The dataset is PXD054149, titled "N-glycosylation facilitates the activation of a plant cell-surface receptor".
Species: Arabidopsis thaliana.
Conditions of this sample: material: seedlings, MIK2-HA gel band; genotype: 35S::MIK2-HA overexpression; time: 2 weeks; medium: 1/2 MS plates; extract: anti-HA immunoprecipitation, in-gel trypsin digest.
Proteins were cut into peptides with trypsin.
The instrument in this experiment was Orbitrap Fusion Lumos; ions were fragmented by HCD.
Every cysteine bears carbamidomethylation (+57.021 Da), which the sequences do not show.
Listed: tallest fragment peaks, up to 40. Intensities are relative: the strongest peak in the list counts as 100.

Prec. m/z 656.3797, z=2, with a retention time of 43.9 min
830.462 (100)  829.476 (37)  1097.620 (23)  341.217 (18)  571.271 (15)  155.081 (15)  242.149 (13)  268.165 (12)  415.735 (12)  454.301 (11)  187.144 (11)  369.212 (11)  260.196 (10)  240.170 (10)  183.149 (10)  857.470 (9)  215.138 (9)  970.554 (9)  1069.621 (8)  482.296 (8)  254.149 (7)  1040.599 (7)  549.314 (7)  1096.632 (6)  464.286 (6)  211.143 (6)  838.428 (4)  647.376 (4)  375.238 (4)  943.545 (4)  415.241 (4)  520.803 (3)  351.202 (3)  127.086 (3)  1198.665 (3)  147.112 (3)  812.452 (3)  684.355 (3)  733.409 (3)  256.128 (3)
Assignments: [(127.086, "int. GP-CO"), (147.112, "y(1)"), (155.081, "int. GP"), (183.149, "int. PI-CO"), (187.144, "a(2)"), (211.143, "int. PI"), (215.138, "b(2)"), (254.149, "b(3)-H2O"), (256.128, "int. TGP"), (260.196, "y(2)"), (268.165, "int. GPI"), (341.217, "a(4)"), (351.202, "b(4)-H2O"), (369.212, "b(4)"), (415.735, "y(8)²⁺"), (454.301, "a(5)"), (464.286, "b(5)-H2O"), (482.296, "b(5)"), (520.803, "y(10)²⁺"), (549.314, "y(11)²⁺"), (571.271, "int. PSTLGN[+0.9840]"), (647.376, "precursor-H2O²⁺"), (733.409, "y(7)"), (812.452, "y(8)-H2O"), (830.462, "y(8)"), (943.545, "y(9)"), (1040.599, "y(10)"), (1097.620, "y(11)"), (1198.665, "y(12)")]
Peptide call: LTGPIPSTLGN[+0.9840]IK 90%
Modifications: deamidation on N11; Explained intensity: 75%; Bonds covered: 8 of 12; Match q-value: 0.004; Neutral mass: 1310.745 Da